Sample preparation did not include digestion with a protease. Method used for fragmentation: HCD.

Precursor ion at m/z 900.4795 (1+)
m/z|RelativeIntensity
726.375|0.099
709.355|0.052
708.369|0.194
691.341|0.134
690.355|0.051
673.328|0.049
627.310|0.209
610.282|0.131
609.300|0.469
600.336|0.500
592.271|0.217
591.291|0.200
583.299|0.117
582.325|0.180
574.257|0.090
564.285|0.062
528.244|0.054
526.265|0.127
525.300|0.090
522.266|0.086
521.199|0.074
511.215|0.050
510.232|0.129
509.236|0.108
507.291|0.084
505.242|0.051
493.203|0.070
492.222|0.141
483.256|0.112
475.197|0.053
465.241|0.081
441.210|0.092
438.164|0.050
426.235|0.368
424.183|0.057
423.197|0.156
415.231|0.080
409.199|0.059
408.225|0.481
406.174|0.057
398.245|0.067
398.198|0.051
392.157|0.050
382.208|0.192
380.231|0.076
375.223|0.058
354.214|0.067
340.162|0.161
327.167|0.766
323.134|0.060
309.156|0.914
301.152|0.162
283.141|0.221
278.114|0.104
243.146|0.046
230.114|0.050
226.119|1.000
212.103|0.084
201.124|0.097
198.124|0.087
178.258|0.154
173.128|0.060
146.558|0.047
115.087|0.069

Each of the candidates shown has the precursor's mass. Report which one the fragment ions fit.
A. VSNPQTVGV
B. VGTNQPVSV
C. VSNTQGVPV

Best fit: A
Matched b and y ions: 7 for A, 0 for B and 2 for C.

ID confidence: very strong
Explained peaks: 301.152 [b(3)], 309.156 [internal PQT-H2O], 327.167 [internal PQT], 340.162 [internal NPQ], 375.223 [y(4)], 398.198 [b(4)], 426.235 [internal PQTV], 441.210 [internal NPQT], 483.256 [internal PQTVG], 509.236 [b(5)-NH3], 526.265 [b(5)], 582.325 [y(6)-H2O], 583.299 [y(6)-NH3], 600.336 [y(6)], 609.300 [b(6)-H2O], 610.282 [b(6)-NH3], 627.310 [b(6)], 708.369 [b(7)-H2O], 709.355 [b(7)-NH3], 726.375 [b(7)]